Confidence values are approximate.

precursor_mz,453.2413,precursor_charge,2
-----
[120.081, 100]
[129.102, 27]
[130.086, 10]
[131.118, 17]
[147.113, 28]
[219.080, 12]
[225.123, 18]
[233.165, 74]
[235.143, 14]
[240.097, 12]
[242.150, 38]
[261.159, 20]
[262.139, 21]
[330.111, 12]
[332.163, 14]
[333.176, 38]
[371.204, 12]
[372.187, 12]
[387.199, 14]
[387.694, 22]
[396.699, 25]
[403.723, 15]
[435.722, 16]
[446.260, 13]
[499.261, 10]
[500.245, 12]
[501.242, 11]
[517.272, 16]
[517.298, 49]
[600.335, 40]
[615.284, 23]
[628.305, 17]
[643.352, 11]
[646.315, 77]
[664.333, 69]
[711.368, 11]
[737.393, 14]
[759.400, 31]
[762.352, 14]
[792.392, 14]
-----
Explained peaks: 147.113 -> y1, 262.139 -> y2, 333.176 -> y3, 446.260 -> y4, 517.298 -> y5, 664.333 -> y6, 792.392 -> y7, 396.699 -> y7++, 242.150 -> b2, 129.102 -> y1-H2O, 130.086 -> y1-NH3, 600.335 -> y6-CH4SO, 387.694 -> y7-H2O++, 225.123 -> b2-NH3, 219.080 -> int M[+15.9949]A, 332.163 -> int M[+15.9949]AI
Matches:
#1 LQM[+15.9949]AIADK 99%
Chemical formula: C38H68N10O13S | Theoretical neutral mass: 904.4688 Da | Precursor mass error: -0.8 ppm | Matched intensity: 44% | Backbone bonds with an ion: 7 of 7 | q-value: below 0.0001 | Neutral mass: 904.468 Da | Residues the ladder does not order: none

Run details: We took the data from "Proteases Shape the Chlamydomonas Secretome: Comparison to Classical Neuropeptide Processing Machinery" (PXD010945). This one is from Chlamydomonas reinhardtii. Conditions of this sample: material: soluble secretome of mating gametes; extract: SDS-PAGE gel slice, tryptic digest. Digested with trypsin. The instrument in this experiment was Orbitrap Fusion.